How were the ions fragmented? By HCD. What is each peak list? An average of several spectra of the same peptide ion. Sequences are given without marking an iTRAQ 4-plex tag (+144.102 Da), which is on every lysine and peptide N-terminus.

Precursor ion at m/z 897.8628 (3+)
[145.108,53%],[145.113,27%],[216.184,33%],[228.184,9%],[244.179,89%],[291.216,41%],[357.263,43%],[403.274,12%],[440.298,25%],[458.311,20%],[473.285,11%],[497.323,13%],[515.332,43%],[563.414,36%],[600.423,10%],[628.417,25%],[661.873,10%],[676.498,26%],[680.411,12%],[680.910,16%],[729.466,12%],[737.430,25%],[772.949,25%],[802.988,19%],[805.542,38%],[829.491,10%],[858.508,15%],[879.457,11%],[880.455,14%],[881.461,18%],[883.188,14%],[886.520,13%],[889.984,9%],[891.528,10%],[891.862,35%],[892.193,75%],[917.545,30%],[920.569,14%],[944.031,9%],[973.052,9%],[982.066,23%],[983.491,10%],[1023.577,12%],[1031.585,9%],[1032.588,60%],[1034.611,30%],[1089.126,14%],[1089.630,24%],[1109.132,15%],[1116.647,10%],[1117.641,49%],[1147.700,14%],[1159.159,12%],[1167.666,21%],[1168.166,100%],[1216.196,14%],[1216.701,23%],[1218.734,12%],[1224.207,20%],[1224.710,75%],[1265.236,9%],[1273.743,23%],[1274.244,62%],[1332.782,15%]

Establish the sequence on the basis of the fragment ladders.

From precursor m/z 897.8628 and charge 3+, the neutral mass comes to 2690.567 Da.

With water plus a proton (19.018) as the starting point, the y ladder from the C-terminus reads:
y1 291.216: +272.198 = K(+144.10)
y2 563.414: +272.198 = K(+144.10)
y3 676.498: +113.084 = L/I
y4 805.542: +129.044 = E
y5 920.569: +115.027 = D
y6 1034.611: +114.042 = N
y7 1147.700: +113.089 = L/I
y8 1218.734: +71.034 = A
y9 1332.782: +114.048 = N
Taking the last y ion from MH+ leaves 1358.79 = a gap of unknown composition

b ions in order from the N-terminus, measured from a proton (1.007):
b1 244.179: +243.172 = V with the terminal +144.10
b2 357.263: +113.084 = L/I
b3 458.311: +101.048 = T
b4 515.332: +57.021 = G
b5 628.417: +113.085 = L/I
b6 729.466: +101.049 = T
b7 858.508: +129.042 = E

Given the precursor mass, the b ion at 858.508 and the y ion at 1332.782 break bonds that are 501.29 apart: a gap of unknown composition

The steps fix VLTGLTE{501.29}NALNDELKK, where a mass stands for residues that they leave open. Read L as L or I.

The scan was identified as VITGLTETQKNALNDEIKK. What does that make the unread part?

501.29 Da is TQK[iTRAQ4plex], whose residues add up to 501.303.
Calculated mass 2690.567 Da; observed 2690.567 Da.

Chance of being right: 0.99
Matched peaks:
145.108  whole tag
216.184  a1
244.179  b1
291.216  y1
357.263  b2
403.274  y4 2+
440.298  b3-H2O
458.311  b3
497.323  b4-H2O
515.332  b4
563.414  y2
600.423  a5
628.417  b5
676.498  y3
680.411  b10 2+
680.910  b10 2+ 13C
729.466  b6
737.430  b11 2+
772.949  b12 2+
802.988  y10 2+
805.542  y4
829.491  b13 2+
858.508  b7
886.520  b14 2+
891.862  prec-H2O 3+
892.193  prec-NH3 3+
917.545  y12 2+
920.569  y5
944.031  b15 2+
973.052  y13-H2O 2+
982.066  y13 2+
1023.577  y14-H2O 2+
1032.588  y14 2+
1034.611  y6
1089.126  y15 2+
1089.630  y15 2+ 13C
1109.132  y16-NH3 2+
1117.641  y16 2+
1147.700  y7
1159.159  y17-H2O 2+
1168.166  y17 2+
1216.196  y18-NH3 2+
1216.701  y18-NH3 2+ 13C
1218.734  y8
1224.710  y18 2+
1332.782  y9